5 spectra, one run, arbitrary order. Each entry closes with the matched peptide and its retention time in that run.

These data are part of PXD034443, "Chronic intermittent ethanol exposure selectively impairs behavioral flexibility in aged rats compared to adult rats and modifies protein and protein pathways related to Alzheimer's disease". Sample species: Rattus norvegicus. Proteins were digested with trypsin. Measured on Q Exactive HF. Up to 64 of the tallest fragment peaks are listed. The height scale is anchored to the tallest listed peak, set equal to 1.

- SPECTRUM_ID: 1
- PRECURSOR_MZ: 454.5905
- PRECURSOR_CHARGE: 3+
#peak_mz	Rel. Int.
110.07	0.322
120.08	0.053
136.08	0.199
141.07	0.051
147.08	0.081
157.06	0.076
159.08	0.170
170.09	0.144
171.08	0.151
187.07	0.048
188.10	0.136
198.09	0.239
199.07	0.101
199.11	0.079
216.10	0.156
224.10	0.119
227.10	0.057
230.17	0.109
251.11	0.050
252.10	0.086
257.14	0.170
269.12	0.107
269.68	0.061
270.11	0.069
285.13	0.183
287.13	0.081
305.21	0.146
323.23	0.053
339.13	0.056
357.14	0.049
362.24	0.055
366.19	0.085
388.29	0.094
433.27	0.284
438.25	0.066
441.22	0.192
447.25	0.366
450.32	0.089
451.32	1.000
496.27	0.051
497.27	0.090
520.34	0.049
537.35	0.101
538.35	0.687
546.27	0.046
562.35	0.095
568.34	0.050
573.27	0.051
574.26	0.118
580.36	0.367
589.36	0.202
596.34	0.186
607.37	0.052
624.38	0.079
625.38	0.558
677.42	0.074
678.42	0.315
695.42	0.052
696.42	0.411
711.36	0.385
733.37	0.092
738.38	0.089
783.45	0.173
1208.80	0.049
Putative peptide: HFVGMLPEK[TMTpro]
P(correct): 0.99
Other possibilities: nothing close
Fragment matches: imm H 110.07, imm F 120.08, a2+ 257.14, b2+ 285.13, tag ion 305.21, b3-H2O+ 366.19, b4+ 441.22, y1+ 451.32, y2-H2O+ 562.35, y2+ 580.36, y3+ 677.42
tR = 56.1 min

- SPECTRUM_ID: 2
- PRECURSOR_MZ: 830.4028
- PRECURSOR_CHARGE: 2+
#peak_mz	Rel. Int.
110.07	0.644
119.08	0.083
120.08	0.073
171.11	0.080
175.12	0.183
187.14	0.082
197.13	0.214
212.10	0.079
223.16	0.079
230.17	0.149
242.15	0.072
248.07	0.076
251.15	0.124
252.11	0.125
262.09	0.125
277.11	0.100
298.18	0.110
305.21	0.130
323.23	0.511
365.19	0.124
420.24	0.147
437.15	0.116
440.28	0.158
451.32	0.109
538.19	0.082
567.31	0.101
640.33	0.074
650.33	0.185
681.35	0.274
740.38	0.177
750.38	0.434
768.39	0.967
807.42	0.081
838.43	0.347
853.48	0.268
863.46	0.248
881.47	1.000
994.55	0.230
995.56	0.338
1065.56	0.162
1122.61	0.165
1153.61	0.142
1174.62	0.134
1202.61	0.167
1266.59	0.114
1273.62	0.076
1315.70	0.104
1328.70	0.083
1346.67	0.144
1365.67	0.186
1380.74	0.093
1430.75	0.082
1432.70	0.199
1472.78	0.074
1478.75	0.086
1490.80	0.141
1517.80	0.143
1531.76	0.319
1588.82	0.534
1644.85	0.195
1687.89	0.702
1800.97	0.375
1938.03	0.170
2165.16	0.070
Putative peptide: [TMTpro]-DFNSIIQTC[Carbamidomethyl]SGN
P(correct): 0.99
Other possibilities: nothing close
Fragment matches: imm F 120.08, y3+ 277.11, tag ion 305.21, b1+ 420.24, y4+ 437.15, y5+ 538.19, b2+ 567.31, b3+ 681.35, b4-H2O+ 750.38, b4+ 768.39, a5+ 853.48, b5-H2O+ 863.46, b5+ 881.47, b6+ 994.55, b7+ 1122.61
tR = 88.2 min

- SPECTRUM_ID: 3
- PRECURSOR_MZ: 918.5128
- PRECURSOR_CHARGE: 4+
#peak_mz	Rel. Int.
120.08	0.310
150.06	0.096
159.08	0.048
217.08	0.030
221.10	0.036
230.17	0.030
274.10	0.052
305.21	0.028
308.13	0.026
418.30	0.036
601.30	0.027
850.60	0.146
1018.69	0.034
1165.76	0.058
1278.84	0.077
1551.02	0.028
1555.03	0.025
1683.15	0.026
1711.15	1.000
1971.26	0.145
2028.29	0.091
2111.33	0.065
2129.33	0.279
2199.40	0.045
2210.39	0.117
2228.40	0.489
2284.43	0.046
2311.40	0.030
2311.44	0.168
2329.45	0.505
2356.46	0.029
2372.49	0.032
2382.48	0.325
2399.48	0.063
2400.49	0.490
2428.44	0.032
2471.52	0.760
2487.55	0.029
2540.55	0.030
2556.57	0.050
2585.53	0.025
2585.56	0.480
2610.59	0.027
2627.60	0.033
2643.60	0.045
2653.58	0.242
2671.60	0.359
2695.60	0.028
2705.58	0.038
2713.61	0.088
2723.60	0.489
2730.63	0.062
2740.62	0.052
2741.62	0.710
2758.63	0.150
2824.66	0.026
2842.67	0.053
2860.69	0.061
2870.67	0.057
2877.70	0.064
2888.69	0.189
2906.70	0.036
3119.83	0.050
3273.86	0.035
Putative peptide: [TMTpro]-LK[TMTpro]PAFIK[TMTpro]PYGTVTAANSSFLTDGASAM
P(correct): 0.99
Other possibilities: nothing close
Fragment matches: imm F 120.08, y1+ 150.06, int GT 159.08, int TD 217.08, y2+ 221.10, int TDG 274.10, tag ion 305.21, y3+ 308.13, b1+ 418.30, b2+ 850.60, b4+ 1018.69, b5+ 1165.76, b6+ 1278.84, a7+ 1683.15, b7+ 1711.15, b9+ 1971.26, b10+ 2028.29, b11-H2O+ 2111.33, b11+ 2129.33, b12-H2O+ 2210.39, b12+ 2228.40, b13-H2O+ 2311.44, b13+ 2329.45, a14+ 2372.49, b14-H2O+ 2382.48, b14+ 2400.49, b15+ 2471.52, b16+ 2585.56, b18-H2O+ 2741.62, b19-H2O+ 2888.69, b19+ 2906.70
tR = 96.6 min

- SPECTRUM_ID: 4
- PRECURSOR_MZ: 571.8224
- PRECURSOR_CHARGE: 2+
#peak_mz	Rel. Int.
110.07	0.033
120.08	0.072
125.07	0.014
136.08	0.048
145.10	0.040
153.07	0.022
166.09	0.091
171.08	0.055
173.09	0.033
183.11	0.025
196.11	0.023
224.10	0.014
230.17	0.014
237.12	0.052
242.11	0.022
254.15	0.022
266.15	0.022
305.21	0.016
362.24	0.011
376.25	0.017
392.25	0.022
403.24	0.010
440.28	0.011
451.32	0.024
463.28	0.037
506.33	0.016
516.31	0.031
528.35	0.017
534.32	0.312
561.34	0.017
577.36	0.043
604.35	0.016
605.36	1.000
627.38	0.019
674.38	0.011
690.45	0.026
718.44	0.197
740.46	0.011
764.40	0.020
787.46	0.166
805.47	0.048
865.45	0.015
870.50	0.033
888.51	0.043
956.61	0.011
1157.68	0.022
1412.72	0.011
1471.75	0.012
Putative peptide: [TMTpro]-GTAALSTAF
P(correct): 0.99
Other possibilities: nothing close
Fragment matches: imm F 120.08, int TA-CO 145.10, y1+ 166.09, int TA 173.09, y2+ 237.12, tag ion 305.21, b1+ 362.24, b2+ 463.28, a3+ 506.33, b3-H2O+ 516.31, b3+ 534.32, a4+ 577.36, b4+ 605.36, a5+ 690.45, b5+ 718.44, b6-H2O+ 787.46, b6+ 805.47, b7-H2O+ 888.51
tR = 85.6 min

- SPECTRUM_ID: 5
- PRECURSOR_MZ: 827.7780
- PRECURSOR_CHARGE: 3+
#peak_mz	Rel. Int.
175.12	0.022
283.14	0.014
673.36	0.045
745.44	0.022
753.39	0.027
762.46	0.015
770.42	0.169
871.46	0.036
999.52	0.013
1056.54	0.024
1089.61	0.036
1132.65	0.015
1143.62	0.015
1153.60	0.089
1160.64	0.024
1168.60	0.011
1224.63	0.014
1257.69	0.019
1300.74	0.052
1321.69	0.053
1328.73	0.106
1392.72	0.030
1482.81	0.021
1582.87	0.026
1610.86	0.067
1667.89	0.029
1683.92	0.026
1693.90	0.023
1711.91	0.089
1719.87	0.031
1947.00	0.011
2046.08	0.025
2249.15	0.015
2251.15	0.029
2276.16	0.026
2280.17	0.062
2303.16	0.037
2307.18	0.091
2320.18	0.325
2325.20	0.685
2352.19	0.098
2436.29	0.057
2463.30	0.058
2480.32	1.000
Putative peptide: [TMTpro]-MVARPTEAPAPGQTPPAATASR
P(correct): 0.99
Other possibilities: nothing close
Fragment matches: y1+ 175.12, int PGQ 283.14, y7+ 673.36, b4-NH3+ 745.44, y8-NH3+ 753.39, b4+ 762.46, y8+ 770.42, y9+ 871.46, y10+ 999.52, y11+ 1056.54, b7+ 1089.61, a8+ 1132.65, b8-NH3+ 1143.62, y12+ 1153.60, b8+ 1160.64, y13+ 1224.63, b9+ 1257.69, a10+ 1300.74, y14+ 1321.69, b10+ 1328.73, y15+ 1392.72, b12+ 1482.81, a13+ 1582.87, b13+ 1610.86, a14+ 1683.92, b14-H2O+ 1693.90, b14+ 1711.91, y18+ 1719.87, y20+ 1947.00, y21+ 2046.08
tR = 47.0 min